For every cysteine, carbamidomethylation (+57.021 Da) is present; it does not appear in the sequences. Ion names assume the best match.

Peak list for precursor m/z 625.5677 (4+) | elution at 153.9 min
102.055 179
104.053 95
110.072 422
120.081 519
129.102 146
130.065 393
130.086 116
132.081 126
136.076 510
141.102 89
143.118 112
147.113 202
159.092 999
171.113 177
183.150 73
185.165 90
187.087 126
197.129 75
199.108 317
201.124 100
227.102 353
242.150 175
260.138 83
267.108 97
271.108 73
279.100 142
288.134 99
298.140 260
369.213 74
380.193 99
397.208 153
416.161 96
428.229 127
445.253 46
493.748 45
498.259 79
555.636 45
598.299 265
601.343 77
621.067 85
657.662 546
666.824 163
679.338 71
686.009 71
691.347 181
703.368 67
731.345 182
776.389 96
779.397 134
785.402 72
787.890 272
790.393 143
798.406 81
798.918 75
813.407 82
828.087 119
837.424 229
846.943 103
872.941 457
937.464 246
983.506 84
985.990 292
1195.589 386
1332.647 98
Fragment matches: W immonium (159.092) | y15++ (872.941) | H immonium (110.072) | y10+ (1195.589) | internal-PE (227.102) | internal-TP (199.108) | y13++ (787.890) | y10++ (598.299) | internal-PEA (298.140) | y16++ (937.464) | y14++ (837.424) | y12++ (731.345) | y18+++ (691.347) | E immonium (102.055) | internal-GL (171.113) | b3+ (242.150) | y11++ (666.824) | internal-PEAV (397.208) | y2+ (279.100) | b4+ (428.229) | internal-GL-CO (143.118) | internal-WT (288.134) | internal-IEH (380.193) | y11+ (1332.647) | internal-EH (267.108) | y3+ (416.161) | M immonium (104.053) | precursor-H2O++++ (621.067) | y8+ (983.506) | internal-WT-CO (260.138) | y6+ (813.407)
Putative IDs:
- AGLWTPEAVIEHPDAVRQLHME (confidence 0.99)
Modified residues: none; Chemical formula: C111H171N31O33S; Calculated monoisotopic mass: 2498.2376 Da; Precursor mass error: +1.6 ppm; Matched intensity: 58%; Bond coverage: 13 of 21; Source protein: S-methylmethionine--homocysteine S-methyltransferase BHMT2 (BHMT2, Q9H2M3); Protein positions: 41-62; Organism: Homo sapiens

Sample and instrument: The sample was sourced from Homo sapiens. Conditions of this sample: method: Q Exactive, LC-MS/MS. Frag. method: HCD.